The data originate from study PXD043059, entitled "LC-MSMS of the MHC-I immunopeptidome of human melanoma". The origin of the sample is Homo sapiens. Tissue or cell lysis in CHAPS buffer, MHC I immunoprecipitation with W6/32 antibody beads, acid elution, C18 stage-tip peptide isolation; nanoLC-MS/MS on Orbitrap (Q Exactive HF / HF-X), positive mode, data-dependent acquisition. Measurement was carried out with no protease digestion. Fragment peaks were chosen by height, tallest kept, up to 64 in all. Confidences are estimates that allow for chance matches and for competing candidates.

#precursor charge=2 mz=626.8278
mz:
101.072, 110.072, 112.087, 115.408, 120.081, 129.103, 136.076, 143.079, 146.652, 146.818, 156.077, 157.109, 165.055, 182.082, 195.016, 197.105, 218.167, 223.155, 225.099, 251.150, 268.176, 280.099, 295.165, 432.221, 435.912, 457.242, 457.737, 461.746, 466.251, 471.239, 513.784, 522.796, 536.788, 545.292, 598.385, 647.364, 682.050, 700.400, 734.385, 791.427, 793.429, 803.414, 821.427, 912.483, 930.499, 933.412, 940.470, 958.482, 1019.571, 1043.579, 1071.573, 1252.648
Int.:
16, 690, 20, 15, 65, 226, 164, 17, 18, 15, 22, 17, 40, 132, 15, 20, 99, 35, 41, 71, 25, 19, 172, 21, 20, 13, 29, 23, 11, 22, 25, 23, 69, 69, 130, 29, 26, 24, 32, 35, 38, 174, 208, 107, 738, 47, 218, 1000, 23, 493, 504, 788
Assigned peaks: 958.48: b8, 1252.65: precursor, 110.07: immonium H, 1071.57: b9, 1043.58: a9, 940.47: b8-H2O, 821.43: b7, 803.41: b7-H2O, 295.17: y2, 136.08: immonium Y, 182.08: y1, 251.15: HL internal, 120.08: immonium F, 225.10: SH internal, 793.43: a7, 223.16: HL-CO internal, 734.39: b6, 647.36: b5, 268.18: b2-NH3, 471.24: b8-NH3 2+, 432.22: y3, 112.09: immonium R-NH3, 197.11: SH-CO internal, 101.07: immonium Q
Sequence: KRFSQSSHLY
Assignment confidence: very strong
Not ruled out: none
Molecular formula: C56H85N17O16; Monoisotopic mass: 1251.6360 Da; Precursor error: +4.0 ppm; Bond coverage: 5 of 9; Source protein: Zinc finger and BTB domain-containing protein 5 (ZBTB5, O15062); Residues: 648-657; Organism: Homo sapiens; Precursor neutral mass: 1251.641 Da